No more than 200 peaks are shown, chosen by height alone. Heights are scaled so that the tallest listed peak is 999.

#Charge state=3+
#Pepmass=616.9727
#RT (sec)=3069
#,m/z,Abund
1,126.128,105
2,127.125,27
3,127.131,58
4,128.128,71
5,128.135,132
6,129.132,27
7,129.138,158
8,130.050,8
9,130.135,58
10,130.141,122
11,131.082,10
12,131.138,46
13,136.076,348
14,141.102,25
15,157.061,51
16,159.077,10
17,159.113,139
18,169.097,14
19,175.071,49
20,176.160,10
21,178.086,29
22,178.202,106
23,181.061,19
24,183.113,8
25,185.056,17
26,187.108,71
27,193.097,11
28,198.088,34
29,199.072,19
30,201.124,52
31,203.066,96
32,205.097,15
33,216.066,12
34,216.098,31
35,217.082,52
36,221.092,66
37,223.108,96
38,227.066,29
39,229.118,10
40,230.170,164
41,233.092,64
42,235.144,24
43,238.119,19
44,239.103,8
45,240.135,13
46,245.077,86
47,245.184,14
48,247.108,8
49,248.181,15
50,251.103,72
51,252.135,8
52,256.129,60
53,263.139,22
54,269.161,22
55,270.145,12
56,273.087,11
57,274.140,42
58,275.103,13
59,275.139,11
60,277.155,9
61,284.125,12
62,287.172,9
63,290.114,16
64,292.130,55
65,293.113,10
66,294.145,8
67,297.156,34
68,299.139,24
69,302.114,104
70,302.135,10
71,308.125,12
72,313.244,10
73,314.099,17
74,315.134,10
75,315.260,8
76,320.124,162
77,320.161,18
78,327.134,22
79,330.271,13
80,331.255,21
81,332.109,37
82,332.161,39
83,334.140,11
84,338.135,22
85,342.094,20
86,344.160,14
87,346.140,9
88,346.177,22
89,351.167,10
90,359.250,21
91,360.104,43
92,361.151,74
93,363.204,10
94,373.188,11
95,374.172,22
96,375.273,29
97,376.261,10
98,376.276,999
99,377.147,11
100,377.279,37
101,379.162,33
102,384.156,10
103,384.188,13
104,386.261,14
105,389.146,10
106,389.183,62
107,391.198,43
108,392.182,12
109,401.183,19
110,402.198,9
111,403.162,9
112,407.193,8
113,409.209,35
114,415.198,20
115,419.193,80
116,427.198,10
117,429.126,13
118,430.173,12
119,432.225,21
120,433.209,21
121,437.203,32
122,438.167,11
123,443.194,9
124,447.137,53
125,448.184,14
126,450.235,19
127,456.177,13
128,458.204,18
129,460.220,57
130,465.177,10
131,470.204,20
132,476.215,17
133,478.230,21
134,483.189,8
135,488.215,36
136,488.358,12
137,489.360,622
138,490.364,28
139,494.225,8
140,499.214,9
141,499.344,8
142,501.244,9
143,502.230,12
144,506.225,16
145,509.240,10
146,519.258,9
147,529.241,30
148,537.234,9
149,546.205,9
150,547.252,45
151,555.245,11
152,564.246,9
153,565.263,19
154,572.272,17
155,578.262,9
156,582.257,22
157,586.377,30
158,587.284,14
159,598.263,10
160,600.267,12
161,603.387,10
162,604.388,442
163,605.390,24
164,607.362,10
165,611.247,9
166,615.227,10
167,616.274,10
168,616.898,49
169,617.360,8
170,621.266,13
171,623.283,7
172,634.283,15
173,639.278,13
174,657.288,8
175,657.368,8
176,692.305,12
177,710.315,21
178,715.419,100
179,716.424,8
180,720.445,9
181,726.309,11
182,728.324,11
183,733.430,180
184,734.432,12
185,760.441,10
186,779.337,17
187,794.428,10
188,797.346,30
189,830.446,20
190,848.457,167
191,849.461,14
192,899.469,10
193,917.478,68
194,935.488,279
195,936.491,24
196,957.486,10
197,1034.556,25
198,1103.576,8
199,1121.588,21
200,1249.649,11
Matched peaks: 376.276 is y1, 489.360 is y2, 604.388 is y3, 136.076 is Imm-Y, 935.488 is y6, 733.430 is y4, 848.457 is y5, 230.170 is cleaved tag, 320.124 is b3-H2O, 129.138 is reporter ion, 159.113 is int(SV-CO), 128.135 is reporter ion, 130.141 is reporter ion, 126.128 is reporter ion, 715.419 is y4-H2O, 203.066 is int(SD), 223.108 is a2, 245.077 is int(DE), 419.193 is b4-H2O, 251.103 is b2, 128.128 is reporter ion, 187.108 is int(SV), 917.478 is y6-H2O, 221.092 is int(YG), 233.092 is b2-H2O, 256.129 is int(SSV-H2O), 127.131 is reporter ion, 130.135 is reporter ion, 292.130 is int(YGA), 447.137 is int(SDED), 201.124 is int(DL-CO), 217.082 is int(DE-CO), 157.061 is int(SS-H2O), 175.071 is int(SS), 131.138 is reporter ion, 391.198 is int(VYGA), 360.104 is int(DED), 274.140 is int(SSV), 332.109 is int(SDE), 377.279 is y1 isotope, 409.209 is a4, 198.088 is int(GAS-H2O), 379.162 is int(YGAS), 437.203 is b4, 216.098 is int(GAS), 797.346 is b8-H2O, 586.377 is y3-H2O, 227.066 is int(DE-H2O), 490.364 is y2 isotope, 127.125 is reporter ion, 129.132 is reporter ion, 1034.556 is y7, 605.390 is y3 isotope, 235.144 is int(VY-CO), 936.491 is y6 isotope, 338.135 is b3, 263.139 is int(VY), 582.257 is b5-H2O, 1121.588 is y8, 710.315 is b7-H2O, 359.250 is y1-NH3, 830.446 is y5-H2O, 342.094 is int(DED-H2O), 320.161 is int(VYG), 185.056 is int(SD-H2O), 572.272 is a5, 314.099 is int(SDE-H2O), 169.097 is int(SV-H2O), 245.184 is y2^2, 849.461 is y5 isotope, 639.278 is b6-H2O, 600.267 is b5, 284.125 is int(VSD-H2O), 734.432 is y4 isotope, 1249.649 is y10, 193.097 is int(YG-CO), 728.324 is b7, 159.077 is int(AS), 229.118 is int(DL), 302.135 is int(VSD), 131.082 is int(AS-CO), 1103.576 is y8-H2O, 407.193 is int(SVYG), 657.288 is b6, 716.424 is y4-H2O isotope
Candidates, best first:
  YSSVYGASVSDEDLK(tmt) (99%)
Elemental formula: C78[13C]4H126N17[15N]O30; Monoisotopic mass: 1847.8992 Da; Intensity explained: 77%; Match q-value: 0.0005; Protein: MICOS complex subunit Mic19 (Chchd3, Q9CRB9); Protein positions: 49-63; Order not shown by the fragments: Y1-S2

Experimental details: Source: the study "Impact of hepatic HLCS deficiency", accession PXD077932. The sample was obtained from Mus musculus. Conditions of this sample: run type: fraction series; material: liver; genotype: Hlcs floxed; time: 24 h fasted; tmt mix: eGFP-injected control and iCre-injected Hlcs liver knockout; fraction: 8. The proteins underwent trypsin digestion. Tandem mass spectra were obtained on Orbitrap Fusion Lumos by means of HCD fragmentation.